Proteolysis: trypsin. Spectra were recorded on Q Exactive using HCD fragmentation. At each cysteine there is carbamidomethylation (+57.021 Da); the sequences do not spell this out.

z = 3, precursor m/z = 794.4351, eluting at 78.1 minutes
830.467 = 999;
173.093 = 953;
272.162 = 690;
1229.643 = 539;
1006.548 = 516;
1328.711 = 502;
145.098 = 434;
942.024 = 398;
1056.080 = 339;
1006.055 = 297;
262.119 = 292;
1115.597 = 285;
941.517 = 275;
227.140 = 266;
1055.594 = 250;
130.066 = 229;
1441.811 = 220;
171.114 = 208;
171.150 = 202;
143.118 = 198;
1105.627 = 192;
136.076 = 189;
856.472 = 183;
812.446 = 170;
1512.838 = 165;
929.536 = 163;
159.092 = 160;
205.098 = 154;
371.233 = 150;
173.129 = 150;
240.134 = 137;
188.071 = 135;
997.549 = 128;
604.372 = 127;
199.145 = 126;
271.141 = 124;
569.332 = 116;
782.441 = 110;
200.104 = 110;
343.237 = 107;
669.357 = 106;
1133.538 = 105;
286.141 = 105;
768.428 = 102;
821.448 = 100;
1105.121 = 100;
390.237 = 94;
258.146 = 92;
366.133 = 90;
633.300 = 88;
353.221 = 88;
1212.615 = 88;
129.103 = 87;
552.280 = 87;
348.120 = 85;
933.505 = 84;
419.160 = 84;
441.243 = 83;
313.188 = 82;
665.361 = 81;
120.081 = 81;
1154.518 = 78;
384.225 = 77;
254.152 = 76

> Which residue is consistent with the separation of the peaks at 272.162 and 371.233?
Gap of 99.071 observed, consistent with residue mass 99.068 for valine (V).

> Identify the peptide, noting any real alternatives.
TAVVEGLAQAIVNGEVPETLKDK
Reliability: 99%
Other candidates: none found

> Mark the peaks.
129.103: y1-18 | 143.118: internal-AV-28 | 145.098: a2 | 171.114: internal-AV | 171.150: internal-VV-28 | 173.093: b2 | 199.145: internal-VV | 200.104: internal-AQ | 254.152: b3-18 | 271.141: internal-AQA | 272.162: b3 | 286.141: internal-VEG | 313.188: internal-LAQ | 343.237: a4 | 353.221: b4-18 | 371.233: b4 | 384.225: internal-LAQA | 390.237: y3 | 569.332: internal-PETLK | 604.372: y5 | 812.446: y7-18 | 830.467: y7 | 856.472: y16(2+) | 929.536: y8 | 941.517: y18(2+) | 942.024: y18(2+)+i | 997.549: y19-17(2+) | 1006.055: y19(2+) | 1006.548: y19(2+)+i | 1055.594: y20(2+) | 1105.121: y21(2+) | 1105.627: y21(2+)+i | 1115.597: y10 | 1212.615: y11-17 | 1229.643: y11 | 1328.711: y12 | 1441.811: y13 | 1512.838: y14